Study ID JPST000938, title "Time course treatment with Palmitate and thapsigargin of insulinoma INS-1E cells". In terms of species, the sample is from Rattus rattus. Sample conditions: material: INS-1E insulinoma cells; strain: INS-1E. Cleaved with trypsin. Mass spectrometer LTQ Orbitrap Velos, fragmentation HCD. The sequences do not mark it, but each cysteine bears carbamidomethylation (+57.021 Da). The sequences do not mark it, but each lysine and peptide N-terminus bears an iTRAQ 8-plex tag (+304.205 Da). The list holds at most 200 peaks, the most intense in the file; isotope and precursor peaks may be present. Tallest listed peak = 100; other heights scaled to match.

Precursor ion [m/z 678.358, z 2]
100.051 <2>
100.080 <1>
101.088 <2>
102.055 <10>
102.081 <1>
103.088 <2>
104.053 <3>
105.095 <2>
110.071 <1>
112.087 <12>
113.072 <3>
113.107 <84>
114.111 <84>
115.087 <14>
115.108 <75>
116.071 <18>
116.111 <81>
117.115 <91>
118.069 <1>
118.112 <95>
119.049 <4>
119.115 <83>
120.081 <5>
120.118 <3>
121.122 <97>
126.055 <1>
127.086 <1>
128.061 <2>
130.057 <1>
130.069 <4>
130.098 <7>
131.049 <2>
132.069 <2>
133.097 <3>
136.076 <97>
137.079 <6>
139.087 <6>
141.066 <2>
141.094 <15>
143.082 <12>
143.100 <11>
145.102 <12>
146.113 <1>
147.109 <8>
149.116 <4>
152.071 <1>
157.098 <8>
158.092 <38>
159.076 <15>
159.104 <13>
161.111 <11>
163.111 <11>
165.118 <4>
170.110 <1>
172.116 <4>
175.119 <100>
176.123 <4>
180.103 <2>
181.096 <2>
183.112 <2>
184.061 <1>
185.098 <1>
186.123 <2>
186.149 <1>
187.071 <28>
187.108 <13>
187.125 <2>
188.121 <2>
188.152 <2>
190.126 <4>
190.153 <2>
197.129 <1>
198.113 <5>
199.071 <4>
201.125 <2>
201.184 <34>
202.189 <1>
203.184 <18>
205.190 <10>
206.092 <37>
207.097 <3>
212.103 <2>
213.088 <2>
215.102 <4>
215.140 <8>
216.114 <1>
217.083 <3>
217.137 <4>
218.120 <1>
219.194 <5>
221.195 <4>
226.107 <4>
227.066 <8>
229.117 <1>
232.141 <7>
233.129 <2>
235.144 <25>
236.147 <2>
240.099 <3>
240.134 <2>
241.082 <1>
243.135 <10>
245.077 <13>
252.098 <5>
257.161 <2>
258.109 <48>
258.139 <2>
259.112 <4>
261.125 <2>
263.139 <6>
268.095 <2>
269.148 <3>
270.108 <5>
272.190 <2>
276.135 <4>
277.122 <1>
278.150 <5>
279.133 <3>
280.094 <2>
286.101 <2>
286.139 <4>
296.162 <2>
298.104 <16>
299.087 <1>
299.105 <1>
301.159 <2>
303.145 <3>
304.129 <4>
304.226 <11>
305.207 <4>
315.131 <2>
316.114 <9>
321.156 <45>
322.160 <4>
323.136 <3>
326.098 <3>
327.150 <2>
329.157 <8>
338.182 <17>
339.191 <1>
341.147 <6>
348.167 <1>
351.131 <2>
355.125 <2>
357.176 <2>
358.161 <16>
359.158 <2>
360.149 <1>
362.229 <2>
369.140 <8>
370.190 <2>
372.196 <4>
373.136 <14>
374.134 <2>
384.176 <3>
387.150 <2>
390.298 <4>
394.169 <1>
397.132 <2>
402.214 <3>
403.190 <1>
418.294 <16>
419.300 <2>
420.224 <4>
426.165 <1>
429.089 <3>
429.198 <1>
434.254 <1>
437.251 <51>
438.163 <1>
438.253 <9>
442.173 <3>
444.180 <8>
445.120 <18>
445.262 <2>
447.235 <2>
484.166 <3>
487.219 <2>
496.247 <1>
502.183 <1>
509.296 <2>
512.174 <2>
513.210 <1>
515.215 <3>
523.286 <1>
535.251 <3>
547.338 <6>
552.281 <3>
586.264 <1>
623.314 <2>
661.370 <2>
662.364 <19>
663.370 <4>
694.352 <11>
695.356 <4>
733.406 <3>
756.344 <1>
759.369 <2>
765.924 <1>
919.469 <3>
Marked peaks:
| m/z | ion |
|---|---|
| 175.12 | y1 |
| 338.18 | y2 |
| 437.25 | y3 |
| 552.28 | y4 |
| 623.31 | y5 |
| 694.35 | y6 |
| 418.29 | b1 |
| 547.34 | b2 |
| 662.36 | b3 |
| 733.41 | b4 |
| 919.47 | b6 |
| 158.09 | y1-NH3 |
| 321.16 | y2-NH3 |
| 420.22 | y3-NH3 |
| 535.25 | y4-NH3 |
| 390.30 | a1 |
| 258.11 | int(DAA) |
| 286.14 | int(ADV) |
| 298.10 | int(EDA-H2O) |
| 316.11 | int(EDA) |
| 357.18 | int(AADV) |
| 373.14 | int(DAAD) |
| 387.15 | int(EDAA) |
| 102.06 | Imm-E |
| 112.09 | Imm-R-NH3 |
| 136.08 | Imm-Y |
| 113.11 | reporter |
| 114.11 | reporter |
| 115.11 | reporter |
| 116.11 | reporter |
| 117.12 | reporter |
| 118.11 | reporter |
| 119.12 | reporter |
| 120.12 | reporter |
| 121.12 | reporter |
| 137.08 | Imm-Y M+1 |
| 176.12 | y1 M+1 |
| 259.11 | int(DAA) M+1 |
| 299.11 | int(EDA-H2O) M+1 |
| 322.16 | y2-NH3 M+1 |
| 339.19 | y2 M+1 |
| 374.13 | int(DAAD) M+1 |
| 419.30 | b1 M+1 |
| 438.25 | y3 M+1 |
| 663.37 | b3 M+1 |
| 695.36 | y6 M+1 |
Peptide: LEDAADVYR
Certainty: very high, 99%
Elemental formula: C52[13C]7H94N15[15N]O20; Monoisotopic mass: 1354.7035 Da; Share of listed intensity explained: 64%; Bonds covered: 8 of 8; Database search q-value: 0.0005; Order not shown by the fragments: none